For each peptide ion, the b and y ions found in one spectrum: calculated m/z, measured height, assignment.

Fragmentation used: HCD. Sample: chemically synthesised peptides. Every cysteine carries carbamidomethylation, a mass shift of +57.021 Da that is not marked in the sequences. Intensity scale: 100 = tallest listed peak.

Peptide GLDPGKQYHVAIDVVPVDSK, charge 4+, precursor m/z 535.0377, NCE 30
1095.5582  2 <b10>
996.4897  2 <b9>
796.9252  2 <b15^2>
747.3910  26 <b14^2>
697.8568  100 <b13^2>
644.3614  2 <y6>
640.3433  9 <b12^2>
583.8013  12 <b11^2>
548.2827  12 <b10^2>
545.2930  100 <y5>
498.7485  9 <b9^2>
448.2402  7 <y4>
429.7320  1 <y8^2>
349.1718  13 <y3>
322.6843  1 <y6^2>
286.1397  6 <b3>
273.1501  25 <y5^2>
234.1448  16 <y2>
171.1128  5 <b2>
147.1128  5 <y1>

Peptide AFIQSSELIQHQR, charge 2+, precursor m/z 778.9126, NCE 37
1382.7063  11 <b12>
1338.7124  26 <y11>
1225.6284  15 <y10>
1097.5698  29 <y9>
1010.5378  13 <y8>
923.5057  8 <y7>
794.4631  9 <y6>
681.3791  13 <y5>
669.8599  31 <y11^2>
613.3178  8 <y10^2>
568.2950  16 <y4>
440.2365  8 <y3>
332.1969  2 <b3>
303.1775  5 <y2>
219.1128  22 <b2>
175.1190  100 <y1>

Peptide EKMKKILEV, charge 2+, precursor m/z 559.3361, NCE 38
988.6224  20 <y8>
871.5434  42 <b7>
860.5274  74 <y7>
758.4593  42 <b6>
729.4869  61 <y6>
645.3752  20 <b5>
601.3920  41 <y5>
517.2803  32 <b4>
500.7966  71 <b8^2>
494.8148  18 <y8^2>
436.2753  20 <b7^2>
389.1853  85 <b3>
360.2129  18 <y3>
258.1448  38 <b2>
247.1288  45 <y2>
118.0863  100 <y1>

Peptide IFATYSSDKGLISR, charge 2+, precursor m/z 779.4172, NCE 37
1297.6747  26 <y12>
1226.6376  48 <y11>
1125.5898  41 <y10>
962.5266  66 <y9>
875.4945  32 <y8>
673.4355  100 <y6>
545.3406  30 <y5>
332.1969  29 <b3>
262.1510  21 <y2>
261.1598  85 <b2>
175.1190  71 <y1>

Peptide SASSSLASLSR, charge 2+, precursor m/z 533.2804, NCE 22
978.5214  1 <y10>
907.4843  28 <y9>
891.4418  1 <b10>
820.4523  14 <y8>
804.4098  1 <b9>
733.4203  18 <y7>
691.3257  1 <b8>
646.3882  19 <y6>
604.2937  4 <b7>
533.3042  100 <y5>
489.7644  2 <y10^2>
462.2671  28 <y4>
454.2458  19 <y9^2>
420.1725  5 <b5>
410.7298  1 <y8^2>
375.2350  6 <y3>
367.2138  2 <y7^2>
333.1405  4 <b4>
323.6978  1 <y6^2>
262.1510  9 <y2>
246.1084  13 <b3>
175.1190  2 <y1>
159.0764  33 <b2>

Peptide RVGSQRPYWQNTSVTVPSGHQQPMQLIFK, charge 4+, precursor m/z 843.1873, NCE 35
1510.7834  11 <y13>
1247.6204  32 <b22^2>
1120.5782  23 <y20^2>
1119.5618  35 <b20^2>
1051.0323  71 <b19^2>
1022.5216  28 <b18^2>
930.4792  93 <b16^2>
880.9450  66 <b15^2>
876.5012  28 <y7>
864.4336  24 <b23^3>
832.0826  73 <b22^3>
830.4211  40 <b14^2>
789.3965  57 <b21^3>
780.8870  31 <b13^2>
747.3879  44 <y20^3>
746.7103  12 <b20^3>
737.3709  31 <b12^2>
686.8471  12 <b11^2>
684.3900  20 <b6>
629.8256  20 <b10^2>
587.6324  11 <b15^3>
565.7963  14 <b9^2>
407.2653  21 <y3>
294.1812  100 <y2>
147.1128  74 <y1>